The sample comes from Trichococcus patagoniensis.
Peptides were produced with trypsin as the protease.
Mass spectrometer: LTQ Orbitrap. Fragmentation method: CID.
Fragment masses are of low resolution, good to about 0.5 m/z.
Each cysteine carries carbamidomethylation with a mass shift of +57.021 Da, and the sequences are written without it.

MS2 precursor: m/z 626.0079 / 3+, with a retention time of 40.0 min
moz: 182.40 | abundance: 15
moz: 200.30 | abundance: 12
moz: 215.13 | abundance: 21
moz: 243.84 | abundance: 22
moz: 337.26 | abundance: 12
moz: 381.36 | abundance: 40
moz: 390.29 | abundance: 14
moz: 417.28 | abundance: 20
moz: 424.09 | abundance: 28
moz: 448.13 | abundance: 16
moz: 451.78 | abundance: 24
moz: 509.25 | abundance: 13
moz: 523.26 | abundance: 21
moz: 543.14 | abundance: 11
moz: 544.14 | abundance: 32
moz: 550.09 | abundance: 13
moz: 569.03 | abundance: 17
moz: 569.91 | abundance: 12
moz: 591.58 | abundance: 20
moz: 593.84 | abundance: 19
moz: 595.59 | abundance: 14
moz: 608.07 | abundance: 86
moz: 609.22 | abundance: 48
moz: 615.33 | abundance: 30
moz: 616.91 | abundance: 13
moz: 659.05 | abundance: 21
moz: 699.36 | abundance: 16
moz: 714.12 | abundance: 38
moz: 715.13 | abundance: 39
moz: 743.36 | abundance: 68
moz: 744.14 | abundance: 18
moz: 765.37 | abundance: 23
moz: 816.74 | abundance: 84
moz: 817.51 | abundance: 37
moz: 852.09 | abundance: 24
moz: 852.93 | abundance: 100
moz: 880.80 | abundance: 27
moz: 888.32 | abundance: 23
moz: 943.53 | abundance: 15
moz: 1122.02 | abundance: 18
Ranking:
1. TAAFGLPMLQKINTENK (99%)
Modified residues: none
Elemental formula: C83H138N22O25S
Calculated monoisotopic mass: 1874.9924 Da
Mass error: +5.0 ppm
Bond coverage: 8 of 16
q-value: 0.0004
From protein: DEAD-box ATP-dependent RNA helicase CshA (cshA, A0A2T5IF61)
Organism: Trichococcus patagoniensis
Precursor neutral mass: 1875.002 Da
Order not fixed by the main ion series: L6-M8, Q10-T14, E15-K17
Explained peaks:
- 390.29: y3+ +ENK
- 544.14: y9++
- 715.13: y12++ +LPM
- 743.36: y13++ +G
- 816.74: y14++ +F
- 852.93: y15++ +A
- 569.03: y15+++
- 888.32: y16++ +A
- 448.13: b5+
- 451.78: b9++
- 543.14: b6-H2O+